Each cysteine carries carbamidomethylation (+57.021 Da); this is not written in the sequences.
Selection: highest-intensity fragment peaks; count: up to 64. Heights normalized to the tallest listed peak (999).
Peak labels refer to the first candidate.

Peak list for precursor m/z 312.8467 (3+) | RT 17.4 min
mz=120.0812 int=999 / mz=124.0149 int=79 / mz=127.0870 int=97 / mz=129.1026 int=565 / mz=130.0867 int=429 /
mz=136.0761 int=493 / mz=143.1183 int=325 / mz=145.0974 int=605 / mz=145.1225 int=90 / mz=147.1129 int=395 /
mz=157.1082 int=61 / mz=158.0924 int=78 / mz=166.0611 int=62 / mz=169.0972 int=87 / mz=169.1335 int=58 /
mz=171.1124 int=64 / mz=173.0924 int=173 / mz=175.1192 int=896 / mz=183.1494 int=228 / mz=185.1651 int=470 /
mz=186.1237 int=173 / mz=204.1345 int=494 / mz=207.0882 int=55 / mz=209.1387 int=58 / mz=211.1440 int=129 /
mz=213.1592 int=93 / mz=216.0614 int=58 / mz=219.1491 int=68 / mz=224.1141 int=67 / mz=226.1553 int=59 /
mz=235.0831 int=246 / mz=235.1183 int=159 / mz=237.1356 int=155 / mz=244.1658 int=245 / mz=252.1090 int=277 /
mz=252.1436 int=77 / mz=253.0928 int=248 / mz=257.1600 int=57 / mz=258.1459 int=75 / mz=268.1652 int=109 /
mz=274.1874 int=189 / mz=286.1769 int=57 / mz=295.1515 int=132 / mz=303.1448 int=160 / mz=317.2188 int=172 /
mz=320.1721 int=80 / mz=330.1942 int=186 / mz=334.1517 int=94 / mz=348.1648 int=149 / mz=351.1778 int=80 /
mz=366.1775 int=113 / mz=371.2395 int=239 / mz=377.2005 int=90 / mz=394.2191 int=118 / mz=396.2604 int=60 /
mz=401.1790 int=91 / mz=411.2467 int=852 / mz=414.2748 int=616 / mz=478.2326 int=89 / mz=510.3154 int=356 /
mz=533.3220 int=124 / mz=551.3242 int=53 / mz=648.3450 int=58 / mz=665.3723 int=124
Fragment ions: 147.1129 y1+, 204.1345 y2+, 317.2188 y3+, 414.2748 y4+, 665.3723 y6+, 173.0924 b2+, 129.1026 y1-H2O+, 130.0867 y1-NH3+, 186.1237 y2-H2O+, 396.2604 y4-H2O+, 648.3450 y6-NH3+, 145.0974 a2+, 244.1658 a3+, 268.1652 internal-PLG, 351.1778 internal-VNH
Candidate peptides:
1. TAVNHPLGK, 99%
Modified residues: none
Calculated mass: 935.5189 Da
Intensity explained: 32%
Protein: 3-dehydroquinate synthase (aroB, B4F0B1)
Protein positions: 143-151
Species: Proteus mirabilis
Measured neutral mass: 935.518 Da

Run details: Species listed for the study: Candida albicans and Proteus mirabilis HI4320. Sample details: strain: HI4320; medium: KBM cell culture medium; treatment: none (unconditioned medium); time: 5 h. The protease used was trypsin. Source instrument: Q Exactive HF.